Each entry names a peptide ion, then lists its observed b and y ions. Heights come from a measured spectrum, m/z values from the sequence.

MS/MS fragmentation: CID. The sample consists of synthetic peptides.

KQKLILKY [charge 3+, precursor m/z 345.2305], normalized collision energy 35
[
129.084; 35.7 = b2++
182.081; 36.3 = y1
193.132; 1.5 = b3++
212.134; 1.7 = y3++
249.674; 12.1 = b4++
257.161; 6.2 = b2
268.676; 26.4 = y4++
306.216; 24.9 = b5++
310.176; 15.4 = y2
325.218; 49.0 = y5++
362.758; 2.7 = b6++
385.256; 29.3 = b3
389.265; 6.7 = y6++
423.260; 100.0 = y3
453.295; 44.7 = y7++
498.340; 7.6 = b4
536.344; 39.4 = y4
611.424; 1.9 = b5
649.428; 5.8 = y5
724.508; 6.5 = b6
]

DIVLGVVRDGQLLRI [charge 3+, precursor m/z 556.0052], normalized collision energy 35
[
201.147; 14.0 = y3++
229.118; 14.1 = b2
288.203; 1.4 = y2
321.719; 0.4 = y5++
328.187; 20.4 = b3
350.229; 0.2 = y6++
401.287; 5.0 = y3
426.769; 3.1 = b8++
441.271; 14.5 = b4
484.282; 1.0 = b9++
485.793; 7.7 = y8++
498.292; 4.0 = b5
512.793; 4.5 = b10++
514.371; 5.2 = y4
535.327; 20.4 = y9++
576.822; 6.3 = b11++
584.862; 11.4 = y10++
597.361; 6.0 = b6
613.372; 100.0 = y11++
633.364; 8.6 = b12++
642.430; 1.1 = y5
669.914; 41.5 = y12++
689.906; 2.4 = b13++
696.429; 2.3 = b7
699.451; 0.6 = y6
719.449; 58.0 = y13++
767.957; 9.4 = b14++
814.478; 2.4 = y7
852.530; 0.5 = b8
967.557; 0.3 = b9
1024.579; 0.2 = b10
1152.637; 0.4 = b11
1265.721; 0.1 = b12
]

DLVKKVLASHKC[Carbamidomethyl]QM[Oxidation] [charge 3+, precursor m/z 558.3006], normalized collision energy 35
[
166.053; 4.2 = y1
229.118; 25.2 = b2
291.622; 0.2 = y4++
294.112; 2.8 = y2
328.187; 12.0 = b3
342.226; 1.0 = b6++
360.152; 16.5 = y5++
398.768; 3.5 = b7++
403.668; 20.5 = y6++
434.287; 3.1 = b8++
439.186; 9.1 = y7++
454.142; 10.7 = y3
456.282; 2.5 = b4
477.803; 2.4 = b9++
495.728; 15.1 = y8++
545.263; 21.4 = y9++
582.237; 26.1 = y4
584.377; 7.4 = b5
609.310; 60.2 = y10++
610.380; 23.2 = b11++
673.358; 100.0 = y11++
683.445; 9.3 = b6
690.395; 18.0 = b12++
719.296; 18.9 = y5
722.892; 88.2 = y12++
754.424; 61.3 = b13++
779.434; 2.6 = y13++
796.529; 7.0 = b7
806.328; 18.0 = y6
867.566; 6.6 = b8
877.365; 9.0 = y7
954.598; 4.2 = b9
990.450; 3.3 = y8
1089.518; 1.5 = y9
1091.657; 1.3 = b10
1217.613; 0.2 = y10
1219.752; 0.7 = b11
1379.783; 0.1 = b12
]

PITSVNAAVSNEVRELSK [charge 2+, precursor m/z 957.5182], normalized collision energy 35
[
312.192; 8.8 = b3
347.229; 2.9 = y3
399.224; 6.1 = b4
476.271; 3.6 = y4
498.292; 7.7 = b5
531.283; 2.6 = y9++
612.335; 9.1 = b6
616.336; 1.9 = y11++
632.373; 21.8 = y5
651.854; 2.4 = y12++
683.372; 12.9 = b7
708.876; 6.7 = y13++
719.886; 8.4 = b14++
731.441; 29.2 = y6
754.409; 11.0 = b8
758.410; 6.2 = y14++
784.407; 42.8 = b15++
801.926; 19.3 = y15++
840.949; 7.4 = b16++
852.450; 56.2 = y16++
853.478; 21.4 = b9
860.484; 14.1 = y7
884.465; 18.3 = b17++
908.992; 14.2 = y17++
940.510; 25.7 = b10
974.527; 17.3 = y8
1054.553; 3.3 = b11
1061.559; 100.0 = y9
1160.627; 48.2 = y10
1183.595; 13.4 = b12
1231.664; 58.4 = y11
1282.664; 10.3 = b13
1302.701; 31.1 = y12
1416.744; 66.4 = y13
1438.765; 13.2 = b14
1515.812; 10.5 = y14
1567.807; 10.4 = b15
1602.845; 9.5 = y15
1680.891; 21.0 = b16
1703.892; 9.1 = y16
1767.924; 6.1 = b17
1816.976; 0.4 = y17
]

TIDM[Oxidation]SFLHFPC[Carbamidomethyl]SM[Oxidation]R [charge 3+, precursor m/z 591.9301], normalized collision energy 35
[
175.119; 0.1 = y1
205.097; 0.1 = y3++
215.139; 6.1 = b2
285.112; 0.1 = y4++
322.154; 0.1 = y2
330.166; 1.2 = b3
333.639; 1.3 = y5++
407.173; 1.5 = y6++
409.186; 0.2 = y3
475.702; 2.1 = y7++
477.201; 0.9 = b4
481.226; 1.9 = b8++
532.244; 2.2 = y8++
554.760; 2.0 = b9++
564.233; 2.4 = b5
569.217; 1.0 = y4
605.778; 1.7 = y9++
649.294; 6.1 = y10++
666.270; 5.0 = y5
711.302; 0.3 = b6
722.812; 8.1 = y11++
726.818; 0.2 = b12++
780.326; 100.0 = y12++
800.336; 0.1 = b13++
813.338; 1.8 = y6
824.386; 0.4 = b7
836.868; 1.7 = y13++
950.397; 0.4 = y7
961.445; 0.9 = b8
1063.481; 0.2 = y8
1108.513; 0.2 = b9
1210.550; 0.1 = y9
1297.582; 0.1 = y10
]

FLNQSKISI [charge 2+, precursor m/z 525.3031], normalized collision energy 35
[
219.134; 58.1 = y2
261.160; 32.2 = b2
332.218; 11.2 = y3
338.205; 0.5 = y6++
375.203; 10.0 = b3
395.227; 27.9 = y7++
416.240; 12.0 = b7++
451.769; 6.5 = y8++
459.756; 36.8 = b8++
460.313; 25.3 = y4
503.261; 19.4 = b4
547.345; 34.7 = y5
590.293; 12.2 = b5
675.404; 11.9 = y6
718.388; 25.2 = b6
789.446; 100.0 = y7
831.472; 95.0 = b7
902.531; 3.1 = y8
918.504; 36.2 = b8
]

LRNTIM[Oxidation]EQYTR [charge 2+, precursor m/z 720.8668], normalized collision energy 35
[
270.192; 14.2 = b2
276.167; 5.3 = y2
373.205; 2.6 = b6++
384.235; 9.5 = b3
422.187; 11.4 = y6++
437.726; 0.7 = b7++
439.230; 14.9 = y3
478.729; 3.1 = y7++
485.283; 6.4 = b4
501.755; 3.0 = b8++
529.253; 3.4 = y8++
567.289; 100.0 = y4
583.287; 5.0 = b9++
598.367; 21.5 = b5
633.811; 8.5 = b10++
664.325; 7.8 = y10++
696.331; 18.7 = y5
745.403; 9.2 = b6
843.367; 26.8 = y6
874.445; 62.2 = b7
956.451; 11.3 = y7
1002.504; 18.2 = b8
1057.498; 12.1 = y8
1165.567; 16.4 = b9
1171.541; 39.4 = y9
1266.615; 14.7 = b10
1327.642; 0.2 = y10
]

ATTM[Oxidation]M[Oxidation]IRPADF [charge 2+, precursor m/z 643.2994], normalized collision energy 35
[
274.140; 0.1 = b3
281.113; 4.0 = y2
352.150; 0.8 = y3
419.202; 0.5 = b7++
421.175; 1.1 = b4
433.215; 0.2 = y7++
449.203; 78.8 = y4
467.728; 0.7 = b8++
503.246; 5.1 = b9++
506.733; 4.6 = y8++
557.257; 38.7 = y9++
560.760; 39.8 = b10++
568.211; 3.2 = b5
605.304; 43.5 = y5
607.781; 4.1 = y10++
681.295; 18.4 = b6
718.388; 7.9 = y6
837.396; 100.0 = b7
865.424; 7.6 = y7
934.448; 0.3 = b8
1005.486; 4.9 = b9
1012.459; 4.3 = y8
1113.507; 3.3 = y9
1120.513; 1.0 = b10
1214.554; 0.1 = y10
]

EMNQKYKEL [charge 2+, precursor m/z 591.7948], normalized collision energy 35
[
261.090; 10.1 = b2
261.145; 10.1 = y2
316.147; 0.1 = b5++
375.133; 3.2 = b3
389.239; 20.8 = y3
397.679; 1.4 = b6++
404.732; 1.2 = y6++
461.726; 34.2 = b7++
461.753; 34.2 = y7++
503.192; 10.1 = b4
526.247; 100.0 = b8++
527.273; 27.5 = y8++
552.303; 26.3 = y4
631.287; 4.6 = b5
680.398; 23.4 = y5
794.350; 17.8 = b6
808.456; 7.2 = y6
922.445; 45.6 = b7
922.499; 45.6 = y7
1051.488; 1.7 = b8
1053.540; 0.2 = y8
]

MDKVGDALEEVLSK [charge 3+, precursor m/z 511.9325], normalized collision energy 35
[
147.113; 0.7 = y1
174.118; 0.2 = y3++
188.088; 0.1 = b3++
223.652; 0.3 = y4++
234.145; 13.5 = y2
247.075; 4.1 = b2
266.133; 0.1 = b5++
288.174; 0.6 = y5++
323.647; 1.2 = b6++
347.229; 12.4 = y3
352.695; 5.7 = y6++
359.165; 8.2 = b7++
375.170; 4.1 = b3
409.237; 20.0 = y7++
415.707; 21.7 = b8++
444.755; 3.0 = y8++
446.297; 15.3 = y4
474.238; 5.6 = b4
480.229; 16.0 = b9++
502.269; 4.3 = y9++
530.780; 2.2 = y10++
531.260; 2.6 = b5
544.750; 8.7 = b10++
575.340; 40.2 = y5
580.314; 5.1 = y11++
594.284; 6.8 = b11++
644.361; 22.9 = y12++
646.286; 6.8 = b6
650.826; 8.1 = b12++
694.342; 3.5 = b13++
701.875; 100.0 = y13++
704.383; 89.7 = y6
717.324; 31.9 = b7
817.467; 7.5 = y7
830.408; 13.0 = b8
888.504; 1.6 = y8
959.450; 1.3 = b9
1003.531; 0.1 = y9
1060.552; 0.6 = y10
1088.493; 1.2 = b10
1159.620; 0.6 = y11
1187.561; 0.7 = b11
]

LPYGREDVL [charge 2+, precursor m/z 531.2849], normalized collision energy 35
[
211.144; 4.0 = b2
231.170; 1.3 = y2
294.169; 0.2 = b5++
316.174; 0.2 = y5++
346.197; 0.1 = y3
358.690; 0.1 = b6++
374.207; 2.3 = b3
416.203; 12.3 = b7++
426.217; 9.1 = y7++
431.229; 0.6 = b4
465.738; 36.5 = b8++
474.743; 100.0 = y8++
475.240; 100.0 = y4
587.330; 1.3 = b5
631.341; 0.6 = y5
688.362; 7.9 = y6
716.373; 0.8 = b6
831.400; 3.8 = b7
851.426; 19.6 = y7
930.468; 7.2 = b8
948.479; 5.9 = y8
]